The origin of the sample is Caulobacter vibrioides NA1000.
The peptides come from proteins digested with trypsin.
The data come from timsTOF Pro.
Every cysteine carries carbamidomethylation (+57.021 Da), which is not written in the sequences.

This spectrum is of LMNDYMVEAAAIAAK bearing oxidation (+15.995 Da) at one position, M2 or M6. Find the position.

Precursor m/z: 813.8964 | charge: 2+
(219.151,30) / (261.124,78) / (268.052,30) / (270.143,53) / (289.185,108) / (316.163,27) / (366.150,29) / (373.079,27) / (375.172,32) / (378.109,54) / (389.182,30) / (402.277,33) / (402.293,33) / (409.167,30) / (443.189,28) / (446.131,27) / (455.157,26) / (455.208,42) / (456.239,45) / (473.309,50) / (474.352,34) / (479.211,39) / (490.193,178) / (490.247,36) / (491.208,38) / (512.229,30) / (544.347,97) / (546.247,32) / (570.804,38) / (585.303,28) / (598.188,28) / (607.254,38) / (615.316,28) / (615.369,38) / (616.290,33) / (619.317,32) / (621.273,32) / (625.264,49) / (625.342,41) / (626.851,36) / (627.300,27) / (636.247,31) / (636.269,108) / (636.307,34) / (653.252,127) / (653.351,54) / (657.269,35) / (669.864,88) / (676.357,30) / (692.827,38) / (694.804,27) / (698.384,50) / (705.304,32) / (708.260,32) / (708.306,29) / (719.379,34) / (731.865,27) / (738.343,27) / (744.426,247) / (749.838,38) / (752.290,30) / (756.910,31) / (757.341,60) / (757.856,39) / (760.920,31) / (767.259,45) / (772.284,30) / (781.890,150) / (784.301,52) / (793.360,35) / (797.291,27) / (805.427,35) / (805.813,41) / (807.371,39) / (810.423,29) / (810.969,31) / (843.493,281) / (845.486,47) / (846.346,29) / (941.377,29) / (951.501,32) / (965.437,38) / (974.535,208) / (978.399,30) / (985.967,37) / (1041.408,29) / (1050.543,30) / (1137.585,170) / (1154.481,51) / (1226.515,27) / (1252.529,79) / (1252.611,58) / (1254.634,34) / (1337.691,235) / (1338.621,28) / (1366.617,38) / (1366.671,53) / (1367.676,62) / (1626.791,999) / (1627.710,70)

There is a fit between b(4) at 490.193, y(10) at 974.535 and y(11) at 1137.585 and M2, and none between b(4) at 490.193, y(10) at 974.535 and y(11) at 1137.585 and M6. Modified at M2: LM[+15.9949]NDYMVEAAAIAAK.

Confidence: confident
Peak labels: 261.124 (b(2)), 289.185 (y(3)), 375.172 (b(3)), 402.277 (y(4)), 473.309 (y(5)), 490.193 (b(4)), 544.347 (y(6)), 625.264 (a(5)), 653.252 (b(5)), 744.426 (y(8)), 757.341 (y(14)^2), 767.259 (b(6)-NH3), 784.301 (b(6)), 843.493 (y(9)), 974.535 (y(10)), 1137.585 (y(11)), 1154.481 (b(10)), 1252.611 (y(12)), 1338.621 (b(12)), 1366.671 (y(13)), 1367.676 (y(13) isotope), 1626.791 (p)